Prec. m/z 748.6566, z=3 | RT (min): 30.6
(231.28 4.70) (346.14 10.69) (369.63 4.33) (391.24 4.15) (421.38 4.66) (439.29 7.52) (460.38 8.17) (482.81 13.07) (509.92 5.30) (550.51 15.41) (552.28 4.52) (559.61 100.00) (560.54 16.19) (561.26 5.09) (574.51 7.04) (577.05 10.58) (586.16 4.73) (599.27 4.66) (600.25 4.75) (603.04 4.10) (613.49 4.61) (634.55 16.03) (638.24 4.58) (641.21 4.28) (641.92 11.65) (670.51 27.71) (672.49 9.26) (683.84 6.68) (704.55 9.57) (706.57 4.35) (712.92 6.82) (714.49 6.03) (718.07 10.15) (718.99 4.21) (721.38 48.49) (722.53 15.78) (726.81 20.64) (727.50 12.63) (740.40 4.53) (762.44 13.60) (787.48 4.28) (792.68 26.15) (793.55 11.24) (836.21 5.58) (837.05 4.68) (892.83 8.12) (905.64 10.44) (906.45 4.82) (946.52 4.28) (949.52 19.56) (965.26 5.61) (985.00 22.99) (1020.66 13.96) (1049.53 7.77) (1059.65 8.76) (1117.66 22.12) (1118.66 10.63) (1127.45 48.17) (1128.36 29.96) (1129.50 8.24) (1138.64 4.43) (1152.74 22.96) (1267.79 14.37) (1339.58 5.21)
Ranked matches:
#1 YSADHDC[Carbamidomethyl]DYPDIAFNLAEK (prob. 0.99)
Molecular formula: C98H138N24O35S
Monoisotopic mass: 2242.9477 Da
Mass error: +0.1 ppm
Bonds covered: 11 of 18
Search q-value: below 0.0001
Source protein: Ribose-5-phosphate isomerase (B2M23_01950, A0AAC9QRL3)
Residues: 34-52
Measured neutral mass: 2242.948 Da
Stretches of unproven order: Y1-A3, D4-D8, F14-N15
Assignments: 460.38 is y(4); 482.81 is b(8)++; 550.51 is y(10)-H2O++; 559.61 is y(10)++; 641.21 is y(11)++; 641.92 is y(16)+++; 670.51 is b(11)++; 704.55 is y(6)-NH3; 718.07 is b(12)-H2O++; 721.38 is y(6); 722.53 is y(6) 13C; 726.81 is b(12)++; 762.44 is b(13)++; 792.68 is y(7); 793.55 is y(7) 13C; 892.83 is b(15)++; 905.64 is y(8); 906.45 is y(8) 13C; 949.52 is b(16)++; 985.00 is b(17)++; 1020.66 is y(9); 1049.53 is b(18)++; 1117.66 is y(10); 1118.66 is y(10) 13C; 1127.45 is b(9); 1128.36 is b(9) 13C; 1339.58 is b(11)

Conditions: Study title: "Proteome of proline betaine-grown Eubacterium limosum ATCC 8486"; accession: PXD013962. The origin of the sample is Eubacterium limosum. Experimental condition: strain: ATCC 8486; material: cells; medium: defined medium with 50 mM proline betaine; treatment: growth substrate proline betaine. Proteins were subjected to digestion with trypsin. What were the spectra measured on? Orbitrap Fusion. Expect fragment mass errors of up to 0.5 m/z.